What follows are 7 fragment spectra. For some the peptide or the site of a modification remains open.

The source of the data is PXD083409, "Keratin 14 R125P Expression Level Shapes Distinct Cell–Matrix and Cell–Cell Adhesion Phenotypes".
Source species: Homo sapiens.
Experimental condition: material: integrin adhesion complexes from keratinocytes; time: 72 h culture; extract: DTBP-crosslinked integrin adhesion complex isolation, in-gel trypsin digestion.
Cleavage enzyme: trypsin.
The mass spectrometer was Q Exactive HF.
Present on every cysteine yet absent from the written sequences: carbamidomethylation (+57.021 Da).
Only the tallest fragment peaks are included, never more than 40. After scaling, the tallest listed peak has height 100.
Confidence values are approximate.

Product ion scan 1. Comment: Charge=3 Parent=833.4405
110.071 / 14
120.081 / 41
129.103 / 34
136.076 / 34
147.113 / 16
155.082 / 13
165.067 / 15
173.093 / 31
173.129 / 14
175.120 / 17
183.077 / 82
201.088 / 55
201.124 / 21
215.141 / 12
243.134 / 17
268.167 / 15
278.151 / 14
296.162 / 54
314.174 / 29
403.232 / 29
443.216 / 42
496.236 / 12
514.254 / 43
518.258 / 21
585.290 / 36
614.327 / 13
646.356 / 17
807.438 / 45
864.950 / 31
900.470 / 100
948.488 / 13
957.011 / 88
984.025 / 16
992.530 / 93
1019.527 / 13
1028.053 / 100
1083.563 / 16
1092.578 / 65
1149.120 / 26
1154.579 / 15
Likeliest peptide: LSLSNMHTAQLELTQANLQKEK via the M+1 peak
How sure: 30%
Measured neutral mass: 2497.300 Da (M+1 peak)
Explained peaks:
110.071 / 14 [Imm-H]
120.081 / 41 [n/a]
129.103 / 34 [y1-H2O]
136.076 / 34 [n/a]
147.113 / 16 [y1]
155.082 / 13 [n/a]
165.067 / 15 [n/a]
173.093 / 31 [n/a]
173.129 / 14 [a2]
175.120 / 17 [n/a]
183.077 / 82 [n/a]
201.088 / 55 [n/a]
201.124 / 21 [b2]
215.141 / 12 [n/a]
243.134 / 17 [n/a]
268.167 / 15 [n/a]
278.151 / 14 [n/a]
296.162 / 54 [n/a]
314.174 / 29 [n/a]
403.232 / 29 [n/a]
443.216 / 42 [n/a]
496.236 / 12 [n/a]
514.254 / 43 [n/a]
518.258 / 21 [n/a]
585.290 / 36 [n/a]
614.327 / 13 [n/a]
646.356 / 17 [n/a]
807.438 / 45 [y14²⁺]
864.950 / 31 [n/a]
900.470 / 100 [n/a]
948.488 / 13 [n/a]
957.011 / 88 [n/a]
984.025 / 16 [n/a]
992.530 / 93 [n/a]
1019.527 / 13 [n/a]
1028.053 / 100 [n/a]
1083.563 / 16 [y19-H2O²⁺]
1092.578 / 65 [y19²⁺]
1149.120 / 26 [y20²⁺]
1154.579 / 15 [n/a]

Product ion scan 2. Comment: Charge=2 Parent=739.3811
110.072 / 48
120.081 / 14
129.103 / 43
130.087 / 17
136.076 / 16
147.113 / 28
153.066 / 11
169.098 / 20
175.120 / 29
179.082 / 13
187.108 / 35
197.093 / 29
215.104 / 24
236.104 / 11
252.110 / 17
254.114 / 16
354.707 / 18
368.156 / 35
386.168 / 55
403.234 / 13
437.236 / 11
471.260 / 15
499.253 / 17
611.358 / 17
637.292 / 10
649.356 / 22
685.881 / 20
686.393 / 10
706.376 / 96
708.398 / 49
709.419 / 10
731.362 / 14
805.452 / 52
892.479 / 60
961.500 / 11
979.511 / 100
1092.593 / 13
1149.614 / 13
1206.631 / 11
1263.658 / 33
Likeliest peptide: (+42.01)-ATGGGLSSVGGGSSTIK
How sure: 70%
Measured neutral mass: 1476.748 Da
Explained peaks:
110.072 / 48 [n/a]
120.081 / 14 [n/a]
129.103 / 43 [y1-H2O]
130.087 / 17 [y1-NH3]
136.076 / 16 [n/a]
147.113 / 28 [y1]
153.066 / 11 [n/a]
169.098 / 20 [n/a]
175.120 / 29 [n/a]
179.082 / 13 [n/a]
187.108 / 35 [a2]
197.093 / 29 [b2-H2O]
215.104 / 24 [b2]
236.104 / 11 [n/a]
252.110 / 17 [n/a]
254.114 / 16 [b3-H2O]
354.707 / 18 [n/a]
368.156 / 35 [b5-H2O]
386.168 / 55 [b5]
403.234 / 13 [n/a]
437.236 / 11 [n/a]
471.260 / 15 [a6]
499.253 / 17 [b6]
611.358 / 17 [n/a]
637.292 / 10 [n/a]
649.356 / 22 [y7]
685.881 / 20 [n/a]
686.393 / 10 [n/a]
706.376 / 96 [y8]
708.398 / 49 [n/a]
709.419 / 10 [n/a]
731.362 / 14 [n/a]
805.452 / 52 [y9]
892.479 / 60 [y10]
961.500 / 11 [y11-H2O]
979.511 / 100 [y11]
1092.593 / 13 [y12]
1149.614 / 13 [y13]
1206.631 / 11 [y14]
1263.658 / 33 [y15]

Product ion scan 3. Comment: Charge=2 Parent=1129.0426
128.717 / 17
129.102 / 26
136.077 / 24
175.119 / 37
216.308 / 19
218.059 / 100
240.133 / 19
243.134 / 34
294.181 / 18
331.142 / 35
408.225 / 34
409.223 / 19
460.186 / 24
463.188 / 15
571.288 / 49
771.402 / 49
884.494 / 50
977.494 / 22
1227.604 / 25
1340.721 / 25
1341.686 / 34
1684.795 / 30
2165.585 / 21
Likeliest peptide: GCIELDDLNEN(+0.98)VLSLYNFK
How sure: 60%
Alternatives: GCIELDDLN(+0.98)ENVLSLYNFK, probability 35%
The peaks do not settle the modification site.
Protein's organism: Homo sapiens
Measured neutral mass: 2256.071 Da
Explained peaks (best match):
128.717 / 17 [n/a]
129.102 / 26 [y1-H2O]
136.077 / 24 [Imm-Y]
175.119 / 37 [n/a]
216.308 / 19 [n/a]
218.059 / 100 [b2]
240.133 / 19 [n/a]
243.134 / 34 [internal IE]
294.181 / 18 [y2]
331.142 / 35 [b3]
408.225 / 34 [y3]
409.223 / 19 [n/a]
460.186 / 24 [b4]
463.188 / 15 [n/a]
571.288 / 49 [y4]
771.402 / 49 [y6]
884.494 / 50 [y7]
977.494 / 22 [n/a]
1227.604 / 25 [n/a]
1340.721 / 25 [n/a]
1341.686 / 34 [y11]
1684.795 / 30 [y14]
2165.585 / 21 [n/a]

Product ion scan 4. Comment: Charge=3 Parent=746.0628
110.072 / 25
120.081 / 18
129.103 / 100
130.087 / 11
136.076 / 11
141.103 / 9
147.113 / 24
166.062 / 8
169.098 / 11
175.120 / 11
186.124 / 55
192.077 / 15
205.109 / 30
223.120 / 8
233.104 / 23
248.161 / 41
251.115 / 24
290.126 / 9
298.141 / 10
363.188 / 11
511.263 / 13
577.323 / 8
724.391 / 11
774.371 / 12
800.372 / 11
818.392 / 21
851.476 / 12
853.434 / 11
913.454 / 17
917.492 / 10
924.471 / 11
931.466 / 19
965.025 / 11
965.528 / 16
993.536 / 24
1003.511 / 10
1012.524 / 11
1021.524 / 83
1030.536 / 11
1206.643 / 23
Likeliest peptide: (+42.01)-AHGPGLEGGLVGKPAEFTIDTK
How sure: 85%
Precursor error: +5.8 ppm
Protein's organism: Homo sapiens
Measured neutral mass: 2235.167 Da
Order not fixed by the main ion series: A1-H2, P4-L10, G12-K13, T18-I19
Explained peaks:
110.072 / 25 [Imm-H]
120.081 / 18 [Imm-F]
129.103 / 100 [y1-H2O]
130.087 / 11 [y1-NH3]
136.076 / 11 [n/a]
141.103 / 9 [internal PA-CO]
147.113 / 24 [y1]
166.062 / 8 [n/a]
169.098 / 11 [internal PA]
175.120 / 11 [n/a]
186.124 / 55 [internal GK]
192.077 / 15 [n/a]
205.109 / 30 [n/a]
223.120 / 8 [a2]
233.104 / 23 [b2-H2O]
248.161 / 41 [y2]
251.115 / 24 [b2]
290.126 / 9 [b3-H2O]
298.141 / 10 [internal PAE]
363.188 / 11 [y3]
511.263 / 13 [y9²⁺]
577.323 / 8 [y5]
724.391 / 11 [y6]
774.371 / 12 [n/a]
800.372 / 11 [b9-H2O]
818.392 / 21 [n/a]
851.476 / 12 [n/a]
853.434 / 11 [y7]
913.454 / 17 [b10-H2O]
917.492 / 10 [n/a]
924.471 / 11 [y8]
931.466 / 19 [b10]
965.025 / 11 [y19²⁺]
965.528 / 16 [y19²⁺+i]
993.536 / 24 [y20²⁺]
1003.511 / 10 [y9-H2O]
1012.524 / 11 [b11-H2O]
1021.524 / 83 [y9]
1030.536 / 11 [b11]
1206.643 / 23 [y11]

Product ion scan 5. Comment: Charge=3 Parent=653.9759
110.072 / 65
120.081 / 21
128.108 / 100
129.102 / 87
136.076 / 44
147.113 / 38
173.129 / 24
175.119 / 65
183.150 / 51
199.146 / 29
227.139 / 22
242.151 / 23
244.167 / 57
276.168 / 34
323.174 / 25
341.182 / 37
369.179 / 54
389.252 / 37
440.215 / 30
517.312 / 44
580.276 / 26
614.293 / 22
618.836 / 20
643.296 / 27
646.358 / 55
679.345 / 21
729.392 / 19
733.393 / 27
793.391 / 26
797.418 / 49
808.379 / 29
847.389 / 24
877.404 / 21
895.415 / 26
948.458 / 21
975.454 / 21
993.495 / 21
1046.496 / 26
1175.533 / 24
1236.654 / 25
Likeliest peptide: (+42.01)-LAESHVESASNM(+15.99)EQLTR
How sure: 80%
Measured neutral mass: 1958.906 Da
Explained peaks:
110.072 / 65 [Imm-H]
120.081 / 21 [n/a]
128.108 / 100 [a1]
129.102 / 87 [n/a]
136.076 / 44 [n/a]
147.113 / 38 [n/a]
173.129 / 24 [n/a]
175.119 / 65 [y1]
183.150 / 51 [n/a]
199.146 / 29 [a2]
227.139 / 22 [b2]
242.151 / 23 [internal QL]
244.167 / 57 [n/a]
276.168 / 34 [y2]
323.174 / 25 [n/a]
341.182 / 37 [n/a]
369.179 / 54 [n/a]
389.252 / 37 [y3]
440.215 / 30 [n/a]
517.312 / 44 [y4]
580.276 / 26 [b5]
614.293 / 22 [n/a]
618.836 / 20 [n/a]
643.296 / 27 [n/a]
646.358 / 55 [y5]
679.345 / 21 [b6]
729.392 / 19 [y6-CH4SO]
733.393 / 27 [n/a]
793.391 / 26 [y6]
797.418 / 49 [n/a]
808.379 / 29 [n/a]
847.389 / 24 [n/a]
877.404 / 21 [b8-H2O]
895.415 / 26 [b8]
948.458 / 21 [n/a]
975.454 / 21 [n/a]
993.495 / 21 [n/a]
1046.496 / 26 [n/a]
1175.533 / 24 [n/a]
1236.654 / 25 [n/a]

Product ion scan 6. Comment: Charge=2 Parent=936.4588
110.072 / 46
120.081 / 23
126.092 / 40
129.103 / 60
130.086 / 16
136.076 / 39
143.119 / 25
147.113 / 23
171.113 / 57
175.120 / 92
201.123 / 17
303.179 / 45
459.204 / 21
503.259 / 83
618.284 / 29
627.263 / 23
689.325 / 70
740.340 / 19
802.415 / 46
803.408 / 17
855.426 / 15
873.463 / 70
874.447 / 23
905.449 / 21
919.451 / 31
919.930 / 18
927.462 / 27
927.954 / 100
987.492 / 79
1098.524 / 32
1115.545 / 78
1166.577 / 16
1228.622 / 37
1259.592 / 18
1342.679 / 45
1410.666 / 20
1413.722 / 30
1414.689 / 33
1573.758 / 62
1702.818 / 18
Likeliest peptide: (+42.01)-KQCANLQNAIADAEQR
How sure: 90%
Precursor error: +4.0 ppm
Protein's organism: Homo sapiens
Measured neutral mass: 1870.903 Da
Order not fixed by the main ion series: N5-L6, N8-A9, A13-E14
Explained peaks:
110.072 / 46 [n/a]
120.081 / 23 [n/a]
126.092 / 40 [n/a]
129.103 / 60 [n/a]
130.086 / 16 [n/a]
136.076 / 39 [n/a]
143.119 / 25 [a1]
147.113 / 23 [n/a]
171.113 / 57 [b1]
175.120 / 92 [y1]
201.123 / 17 [n/a]
303.179 / 45 [y2]
459.204 / 21 [b3]
503.259 / 83 [y4]
618.284 / 29 [y5]
627.263 / 23 [b5-NH3]
689.325 / 70 [y6]
740.340 / 19 [b6-NH3]
802.415 / 46 [y7]
803.408 / 17 [n/a]
855.426 / 15 [n/a]
873.463 / 70 [n/a]
874.447 / 23 [n/a]
905.449 / 21 [n/a]
919.451 / 31 [n/a]
919.930 / 18 [n/a]
927.462 / 27 [precursor-H2O²⁺]
927.954 / 100 [precursor-NH3²⁺]
987.492 / 79 [y9]
1098.524 / 32 [y10-NH3]
1115.545 / 78 [y10]
1166.577 / 16 [b10-NH3]
1228.622 / 37 [n/a]
1259.592 / 18 [n/a]
1342.679 / 45 [y12]
1410.666 / 20 [n/a]
1413.722 / 30 [y13]
1414.689 / 33 [n/a]
1573.758 / 62 [y14]
1702.818 / 18 [n/a]

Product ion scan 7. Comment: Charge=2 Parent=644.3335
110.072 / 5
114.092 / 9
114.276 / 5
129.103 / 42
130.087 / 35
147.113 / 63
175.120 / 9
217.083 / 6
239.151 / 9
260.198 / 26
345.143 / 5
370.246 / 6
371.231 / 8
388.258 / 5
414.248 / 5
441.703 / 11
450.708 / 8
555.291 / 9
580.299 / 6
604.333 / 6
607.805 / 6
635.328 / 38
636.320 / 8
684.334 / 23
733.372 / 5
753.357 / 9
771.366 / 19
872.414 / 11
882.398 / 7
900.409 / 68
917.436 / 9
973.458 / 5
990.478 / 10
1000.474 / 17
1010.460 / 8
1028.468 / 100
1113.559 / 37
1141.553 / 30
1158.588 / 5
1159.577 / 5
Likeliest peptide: (+42.01)-VRQEESEQIK
How sure: 85%
Precursor error: +4.5 ppm
Protein's organism: Homo sapiens
Measured neutral mass: 1286.652 Da
Order not fixed by the main ion series: V1-R2, Q3-E4
Explained peaks:
110.072 / 5 [n/a]
114.092 / 9 [a1]
114.276 / 5 [n/a]
129.103 / 42 [y1-H2O]
130.087 / 35 [y1-NH3]
147.113 / 63 [y1]
175.120 / 9 [n/a]
217.083 / 6 [internal ES]
239.151 / 9 [n/a]
260.198 / 26 [y2]
345.143 / 5 [internal SEQ]
370.246 / 6 [y3-H2O]
371.231 / 8 [y3-NH3]
388.258 / 5 [y3]
414.248 / 5 [n/a]
441.703 / 11 [b7-H2O²⁺]
450.708 / 8 [b7²⁺]
555.291 / 9 [b4]
580.299 / 6 [n/a]
604.333 / 6 [y5]
607.805 / 6 [n/a]
635.328 / 38 [precursor-H2O²⁺]
636.320 / 8 [n/a]
684.334 / 23 [b5]
733.372 / 5 [y6]
753.357 / 9 [b6-H2O]
771.366 / 19 [b6]
872.414 / 11 [a7]
882.398 / 7 [b7-H2O]
900.409 / 68 [b7]
917.436 / 9 [n/a]
973.458 / 5 [y8-NH3]
990.478 / 10 [y8]
1000.474 / 17 [a8]
1010.460 / 8 [b8-H2O]
1028.468 / 100 [b8]
1113.559 / 37 [a9]
1141.553 / 30 [b9]
1158.588 / 5 [n/a]
1159.577 / 5 [n/a]